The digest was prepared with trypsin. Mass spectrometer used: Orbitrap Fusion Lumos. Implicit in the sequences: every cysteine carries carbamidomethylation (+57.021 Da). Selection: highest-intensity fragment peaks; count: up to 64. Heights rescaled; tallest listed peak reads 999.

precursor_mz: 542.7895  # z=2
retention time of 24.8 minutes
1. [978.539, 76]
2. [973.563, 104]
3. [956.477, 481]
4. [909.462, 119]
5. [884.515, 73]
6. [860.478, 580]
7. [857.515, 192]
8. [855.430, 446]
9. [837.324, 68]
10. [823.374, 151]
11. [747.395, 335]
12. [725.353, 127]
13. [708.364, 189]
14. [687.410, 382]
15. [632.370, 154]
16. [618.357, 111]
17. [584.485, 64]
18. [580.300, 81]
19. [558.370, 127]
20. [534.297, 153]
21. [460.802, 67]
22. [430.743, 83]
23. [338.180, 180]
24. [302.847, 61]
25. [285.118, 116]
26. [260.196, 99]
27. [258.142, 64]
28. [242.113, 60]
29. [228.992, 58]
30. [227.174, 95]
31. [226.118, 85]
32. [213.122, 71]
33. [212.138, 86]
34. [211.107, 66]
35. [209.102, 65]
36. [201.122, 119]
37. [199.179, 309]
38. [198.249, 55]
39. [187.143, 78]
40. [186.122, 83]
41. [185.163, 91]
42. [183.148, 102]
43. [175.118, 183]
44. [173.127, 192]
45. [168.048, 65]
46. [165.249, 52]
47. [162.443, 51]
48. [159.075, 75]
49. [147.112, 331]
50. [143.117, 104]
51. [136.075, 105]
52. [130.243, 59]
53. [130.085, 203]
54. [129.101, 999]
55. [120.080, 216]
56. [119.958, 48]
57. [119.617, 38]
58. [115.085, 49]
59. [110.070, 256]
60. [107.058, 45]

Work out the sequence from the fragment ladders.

Charge 2+ and m/z 542.7895 put the neutral mass of the precursor at 1083.564 Da.

The y-ion series, read from the C-terminus, with a start of 19.018 (water plus a proton):
y1 175.118: +156.100 = R
y2 338.180: +163.062 = Y
y4 580.300: +242.120 = a mass that would fit E + L/I, or K + N, or N + Q
y5 708.364: +128.064 = Q
y6 855.430: +147.066 = F
y7 956.477: +101.047 = T
Last y -> MH+ (whole peptide): 128.09 = K

Starting from a proton (1.007), the b series reads from the N-terminus:
b 618.357: +617.350 = residues left unassigned
b 747.395: +129.038 = E
From the end of the b ladder to the whole peptide (MH+, less water): 319.17 = a mass that would fit R + Y

From b 618.357, y 580.300 and the neutral mass: 113.08 = L/I

Matched peptide: KTFQIEYR. Calculated mass: 1083.571 Da. The ladders do not distinguish L from I.

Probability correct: 0.99
What each peak is:
* 956.477 = y7
* 855.430 = y6
* 747.395 = b6
* 120.080 = imm(F)
* 708.364 = y5
* 175.118 = y1
* 338.180 = y2
* 618.357 = b5
* 136.075 = imm(Y)
* 212.138 = b2-18
* 580.300 = y4
* 213.122 = b2-17